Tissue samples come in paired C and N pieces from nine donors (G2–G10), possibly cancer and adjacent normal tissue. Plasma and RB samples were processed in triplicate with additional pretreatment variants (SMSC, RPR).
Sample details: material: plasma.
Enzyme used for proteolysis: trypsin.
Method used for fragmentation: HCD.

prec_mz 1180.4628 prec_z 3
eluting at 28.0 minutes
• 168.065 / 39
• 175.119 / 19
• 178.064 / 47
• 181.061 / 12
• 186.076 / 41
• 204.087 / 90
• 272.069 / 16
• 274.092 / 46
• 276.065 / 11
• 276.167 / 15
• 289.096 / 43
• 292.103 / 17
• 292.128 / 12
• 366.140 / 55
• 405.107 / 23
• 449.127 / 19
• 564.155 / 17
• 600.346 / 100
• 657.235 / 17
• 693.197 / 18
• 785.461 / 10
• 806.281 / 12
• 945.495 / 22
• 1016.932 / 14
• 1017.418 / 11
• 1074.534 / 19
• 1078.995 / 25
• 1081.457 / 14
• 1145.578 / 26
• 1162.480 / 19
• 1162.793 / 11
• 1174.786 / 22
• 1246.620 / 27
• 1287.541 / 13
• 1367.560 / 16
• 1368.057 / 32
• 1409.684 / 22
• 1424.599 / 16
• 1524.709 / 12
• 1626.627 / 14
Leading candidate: C[+57.0215]QC[+57.0215]DELC[+57.0215]SYYQSC[+57.0215]C[+57.0215]TDYTAEC[+57.0215]K[+57.0215]PQVTR [strong]
Modified residues: carbamidomethylation on C1, carbamidomethylation on C3, carbamidomethylation on C7, carbamidomethylation on C13, carbamidomethylation on C14, carbamidomethylation on C21 and carbamidomethylation on K22
Molecular formula: C141H215N41O54S6
Mass error: +0.1 ppm
Matched intensity: 55%
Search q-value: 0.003
Measured neutral mass: 3538.367 Da
Assigned peaks:
m/z 175.12: y1
m/z 272.07: b2-NH3
m/z 276.07: internal-C[+57.0215]D
m/z 276.17: y2
m/z 289.10: b2
m/z 292.13: internal-YQ
m/z 405.11: internal-C[+57.0215]DE
m/z 449.13: b3
m/z 564.16: b4
m/z 600.35: y5
m/z 693.20: b5
m/z 785.46: y6
m/z 806.28: b6
m/z 945.50: y7
m/z 1016.93: y16²⁺
m/z 1074.53: y8
m/z 1145.58: y9
m/z 1162.48: y18²⁺
m/z 1174.79: p-NH3³⁺
m/z 1246.62: y10
m/z 1287.54: y20²⁺
m/z 1367.56: y21²⁺
m/z 1368.06: y21²⁺ iso1
m/z 1409.68: y11
m/z 1524.71: y12